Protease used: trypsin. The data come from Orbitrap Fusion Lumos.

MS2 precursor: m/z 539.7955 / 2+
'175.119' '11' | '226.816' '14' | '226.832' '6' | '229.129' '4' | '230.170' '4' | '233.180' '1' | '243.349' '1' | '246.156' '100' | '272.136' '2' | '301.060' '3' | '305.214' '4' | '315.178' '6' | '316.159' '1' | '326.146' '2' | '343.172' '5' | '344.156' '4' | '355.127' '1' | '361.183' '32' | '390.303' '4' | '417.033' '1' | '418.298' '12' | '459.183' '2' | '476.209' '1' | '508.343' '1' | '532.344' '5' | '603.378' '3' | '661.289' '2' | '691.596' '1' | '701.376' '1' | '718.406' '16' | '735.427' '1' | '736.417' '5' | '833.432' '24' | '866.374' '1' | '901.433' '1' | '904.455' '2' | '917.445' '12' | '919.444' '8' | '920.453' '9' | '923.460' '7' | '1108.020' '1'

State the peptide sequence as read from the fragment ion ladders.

Since the precursor at m/z 539.7955 has charge 2+, its neutral mass is 1077.576 Da.

y ladder from the C-terminus, baseline water + proton = 19.018:
y1 175.119: +156.101 = R
y2 246.156: +71.037 = A
y3 361.183: +115.027 = maybe D
y4 476.209: +115.026 = D
y6 661.289: +185.080 = a gap that fits A + N, or G + Q (order open)
From the last y ion to the intact peptide (MH+): 417.29 = L/I with the terminal +304.21

Reading from the N-terminal end, the b series starts at a proton (1.007):
b1 418.298: +417.291 = L/I with the terminal +304.21
b2 532.344: +114.046 = N
b3 603.378: +71.034 = A
b4 718.406: +115.028 = D
b5 833.432: +115.026 = maybe D
From the last b ion to the whole peptide (MH+, less water): 227.14 = a gap that fits A + R, or L/I + N, or Q + V (order open)

Partial sequence: (tmtpro)-LNAD<gap 115.026>AR. Leu and Ile weigh the same, so both are written L.

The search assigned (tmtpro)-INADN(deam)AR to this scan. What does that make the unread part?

- N(deam): calculated 115.027, observed 115.026
Its calculated mass is 1077.574 Da, and the precursor gives 1077.576.

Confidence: good
Next best: (tmtpro)-LNADN(deam)AR, speculative
Peak identities (best match): 175.119 (y1+), 229.129 (y2-NH3+), 246.156 (y2+), 305.214 (tag ion), 343.172 (y3-H2O+), 344.156 (y3-NH3+), 361.183 (y3+), 390.303 (a1+), 418.298 (b1+), 459.183 (y4-NH3+), 476.209 (y4+), 532.344 (b2+), 603.378 (b3+), 661.289 (y6+), 701.376 (b4-NH3+), 718.406 (b4+), 833.432 (b5+)